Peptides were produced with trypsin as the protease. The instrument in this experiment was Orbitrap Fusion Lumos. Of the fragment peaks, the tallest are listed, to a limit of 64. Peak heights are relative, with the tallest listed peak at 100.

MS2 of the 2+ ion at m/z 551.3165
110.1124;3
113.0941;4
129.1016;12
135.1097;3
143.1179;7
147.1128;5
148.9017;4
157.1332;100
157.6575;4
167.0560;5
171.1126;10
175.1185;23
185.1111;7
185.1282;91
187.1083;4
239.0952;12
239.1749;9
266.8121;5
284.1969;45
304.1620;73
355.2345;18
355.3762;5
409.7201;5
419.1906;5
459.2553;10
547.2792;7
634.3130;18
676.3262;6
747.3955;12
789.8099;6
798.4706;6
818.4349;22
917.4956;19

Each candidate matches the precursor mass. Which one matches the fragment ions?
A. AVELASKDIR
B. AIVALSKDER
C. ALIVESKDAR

(B)

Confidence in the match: 0.99
Fragment ions:
ion	m/z
a2	157.1332
b2	185.1282
y2	304.1620
b3	284.1969
y1	175.1185
y7	818.4349
y8	917.4956
y5	634.3130
b4	355.2345
y6	747.3955
int(VA)	171.1126
y8++	459.2553
y4	547.2792
int(VA-CO)	143.1179
b8	798.4706
y7++	409.7201
y3	419.1906